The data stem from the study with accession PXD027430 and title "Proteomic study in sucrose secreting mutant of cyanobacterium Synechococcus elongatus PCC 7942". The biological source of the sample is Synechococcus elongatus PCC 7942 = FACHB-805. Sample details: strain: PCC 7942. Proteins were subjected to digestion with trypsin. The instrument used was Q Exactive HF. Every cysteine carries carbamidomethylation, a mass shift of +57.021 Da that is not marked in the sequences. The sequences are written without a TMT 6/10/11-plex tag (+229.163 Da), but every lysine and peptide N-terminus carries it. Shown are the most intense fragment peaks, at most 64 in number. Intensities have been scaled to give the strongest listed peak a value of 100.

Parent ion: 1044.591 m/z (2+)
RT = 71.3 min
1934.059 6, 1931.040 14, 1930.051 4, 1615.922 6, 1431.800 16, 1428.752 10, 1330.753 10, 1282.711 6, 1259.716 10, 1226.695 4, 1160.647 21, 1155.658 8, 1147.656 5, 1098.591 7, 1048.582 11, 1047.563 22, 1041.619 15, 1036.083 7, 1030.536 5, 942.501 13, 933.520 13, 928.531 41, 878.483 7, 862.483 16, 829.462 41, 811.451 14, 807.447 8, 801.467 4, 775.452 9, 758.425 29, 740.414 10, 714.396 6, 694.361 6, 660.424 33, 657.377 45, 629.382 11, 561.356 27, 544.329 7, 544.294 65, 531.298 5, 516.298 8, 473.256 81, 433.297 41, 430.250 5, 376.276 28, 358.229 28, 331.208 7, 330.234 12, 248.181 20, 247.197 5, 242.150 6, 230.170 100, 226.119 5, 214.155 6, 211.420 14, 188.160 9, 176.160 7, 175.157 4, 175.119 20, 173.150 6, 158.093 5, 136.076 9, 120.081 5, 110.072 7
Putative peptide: QDAITAVINASDVQGK, high
Mods: only the fixed ones; Explained intensity: 77%; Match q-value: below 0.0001; Source protein: Allophycocyanin beta chain (apcB, P06113); Position in protein: 2-17; Protein's organism: Synechococcus sp.
Ion assignments: intact tag 230.170, b2 473.256, b3 544.294, b4 657.377, b7 928.531, b6 829.462, y2 433.297, y4 660.424, b5 758.425, y1 376.276, b1 358.229, y3 561.356, y8 1047.563, y9 1160.647, y6 862.483, y12 1431.800, b8 1041.619, b6-H2O 811.451, y7 933.520, a1 330.234, a4 629.382, y10 1259.716, y11 1330.753, b5-H2O 740.414, b12 1428.752, y5 775.452, a3 516.298, b9 1155.658, y3-NH3 544.329, p-NH3++ 1036.083, y14 1615.922, y8-NH3 1030.536, b10 1226.695, a6 801.467